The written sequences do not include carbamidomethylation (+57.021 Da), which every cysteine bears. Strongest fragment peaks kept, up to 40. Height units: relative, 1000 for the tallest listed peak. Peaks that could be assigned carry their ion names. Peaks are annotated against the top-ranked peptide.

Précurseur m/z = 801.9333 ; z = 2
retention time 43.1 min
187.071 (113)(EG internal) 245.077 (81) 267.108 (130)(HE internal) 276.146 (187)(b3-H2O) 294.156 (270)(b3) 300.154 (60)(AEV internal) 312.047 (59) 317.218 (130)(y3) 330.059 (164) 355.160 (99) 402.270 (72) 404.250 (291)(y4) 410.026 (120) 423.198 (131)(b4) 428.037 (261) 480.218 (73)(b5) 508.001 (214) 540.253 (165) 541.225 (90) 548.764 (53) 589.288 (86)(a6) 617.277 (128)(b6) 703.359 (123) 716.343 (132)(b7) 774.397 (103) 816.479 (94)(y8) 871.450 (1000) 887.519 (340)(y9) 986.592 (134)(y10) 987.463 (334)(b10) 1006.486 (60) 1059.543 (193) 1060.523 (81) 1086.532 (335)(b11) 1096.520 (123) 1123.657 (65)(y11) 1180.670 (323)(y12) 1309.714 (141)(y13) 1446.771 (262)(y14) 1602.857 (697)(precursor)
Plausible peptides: {"GVHEGHVAAEVISGLK": "99%"}
Elemental formula: C70H115N21O22; Matched intensity: 59%

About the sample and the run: Protease: trypsin.